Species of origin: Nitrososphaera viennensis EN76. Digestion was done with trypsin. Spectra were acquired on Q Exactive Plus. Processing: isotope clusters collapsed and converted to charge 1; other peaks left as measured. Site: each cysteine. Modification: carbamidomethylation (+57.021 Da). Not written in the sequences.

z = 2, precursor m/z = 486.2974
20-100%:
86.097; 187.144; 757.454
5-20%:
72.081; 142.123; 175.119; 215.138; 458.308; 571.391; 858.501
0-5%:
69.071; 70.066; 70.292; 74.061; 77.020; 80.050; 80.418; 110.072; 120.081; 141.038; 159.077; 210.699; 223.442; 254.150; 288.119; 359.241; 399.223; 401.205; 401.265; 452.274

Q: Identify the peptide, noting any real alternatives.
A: ITGEIVIAR
Match confidence: secure

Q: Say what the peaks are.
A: 175.119 is y1; 359.241 is y3; 458.308 is y4; 571.391 is y5; 757.454 is y7; 858.501 is y8; 215.138 is b2; 401.205 is b4; 254.150 is b3-H2O; 187.144 is a2; 159.077 is internal TG; 288.119 is internal TGE; 399.223 is internal GEIV; 72.081 is immonium V; 74.061 is immonium T; 86.097 is immonium L/I

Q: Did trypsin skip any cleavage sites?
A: Zero missed sites.

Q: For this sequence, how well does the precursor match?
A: The mass error is -0.9 ppm, as the calculated m/z is 486.2978.

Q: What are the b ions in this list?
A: b2 and b4.

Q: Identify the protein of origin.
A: Uncharacterized protein (NVIE_005330, A0A060HDC1), residues 234 to 242.